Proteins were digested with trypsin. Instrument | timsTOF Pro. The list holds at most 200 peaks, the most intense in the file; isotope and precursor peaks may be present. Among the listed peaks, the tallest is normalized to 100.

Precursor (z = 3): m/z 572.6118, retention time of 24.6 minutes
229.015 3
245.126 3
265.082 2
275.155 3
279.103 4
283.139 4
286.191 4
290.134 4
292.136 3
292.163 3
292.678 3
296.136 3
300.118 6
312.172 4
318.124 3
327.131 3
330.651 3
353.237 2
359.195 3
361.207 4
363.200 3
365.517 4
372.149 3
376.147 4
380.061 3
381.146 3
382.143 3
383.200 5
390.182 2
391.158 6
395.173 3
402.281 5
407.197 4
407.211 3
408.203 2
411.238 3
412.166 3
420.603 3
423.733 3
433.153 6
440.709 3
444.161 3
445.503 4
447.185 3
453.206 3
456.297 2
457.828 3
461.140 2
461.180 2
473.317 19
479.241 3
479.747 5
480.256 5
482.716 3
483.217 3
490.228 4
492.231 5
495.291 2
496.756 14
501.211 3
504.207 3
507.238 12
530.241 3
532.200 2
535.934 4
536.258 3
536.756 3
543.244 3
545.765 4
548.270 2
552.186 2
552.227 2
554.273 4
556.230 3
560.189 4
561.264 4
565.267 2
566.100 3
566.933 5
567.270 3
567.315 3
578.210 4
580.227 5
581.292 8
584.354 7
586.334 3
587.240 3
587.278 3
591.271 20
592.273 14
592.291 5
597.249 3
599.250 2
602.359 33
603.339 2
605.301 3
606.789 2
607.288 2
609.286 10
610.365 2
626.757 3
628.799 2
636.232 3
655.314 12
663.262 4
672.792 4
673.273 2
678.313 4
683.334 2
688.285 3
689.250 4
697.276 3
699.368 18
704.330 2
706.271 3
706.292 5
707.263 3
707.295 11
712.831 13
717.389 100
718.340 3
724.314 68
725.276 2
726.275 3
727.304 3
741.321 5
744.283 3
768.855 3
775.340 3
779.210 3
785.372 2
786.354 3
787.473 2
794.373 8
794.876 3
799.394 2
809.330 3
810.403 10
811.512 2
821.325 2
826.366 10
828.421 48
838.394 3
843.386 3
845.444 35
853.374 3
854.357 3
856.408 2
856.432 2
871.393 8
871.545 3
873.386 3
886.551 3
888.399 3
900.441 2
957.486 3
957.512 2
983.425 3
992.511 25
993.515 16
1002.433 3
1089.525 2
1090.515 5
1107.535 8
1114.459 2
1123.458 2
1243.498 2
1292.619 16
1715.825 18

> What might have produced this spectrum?
KYDTTDFQDEAVKR
Assignment confidence: 99%

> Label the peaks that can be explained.
y2-17 = 286.191 | b2 = 292.163 | y5-18^2+ = 292.678 | b5-18^2+ = 296.136 | y6^2+ = 359.195 | int DFQ = 391.158 | y3 = 402.281 | b3 = 407.197 | b3 13C = 408.203 | int DTTD = 433.153 | y4-17 = 456.297 | y4 = 473.317 | b4-18 = 490.228 | y8^2+ = 496.756 | y9-17^2+ = 545.765 | y9^2+ = 554.273 | prec-17^3+ = 566.933 | prec-17^3+ 13C = 567.270 | a5 = 581.292 | y5-18 = 584.354 | b5-18 = 591.271 | b5-18 13C = 592.273 | y5 = 602.359 | b5 = 609.286 | y11^2+ = 655.314 | y6-18 = 699.368 | y12-17^2+ = 704.330 | b6-18 = 706.292 | b6-17 = 707.295 | y12^2+ = 712.831 | y6 = 717.389 | b6 = 724.314 | y13-18^2+ = 785.372 | y13^2+ = 794.373 | y13^2+ 13C = 794.876 | y7-17 = 828.421 | a7 = 843.386 | y7 = 845.444 | b7-18 = 853.374 | b7-17 = 854.357 | b7 = 871.393 | y8 = 992.511 | y8 13C = 993.515 | y9-18 = 1089.525 | y9-17 = 1090.515 | y9 = 1107.535 | b9 = 1114.459 | b10 = 1243.498 | y11-17 = 1292.619 | prec = 1715.825

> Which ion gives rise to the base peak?
The annotation at m/z 717.389 is y6, which stands for the last 6 residues (DEAVKR), charge 1+.

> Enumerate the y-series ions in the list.
y3, y4, y5, y6, y7, y8, y9, y11, y12 and y13.

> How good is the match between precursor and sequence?
theoretical_mz=572.6127; error=-1.5 ppm.

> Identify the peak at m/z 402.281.
The m/z 402.281 peak is y3, meaning the last 3 residues (VKR), charge 1+.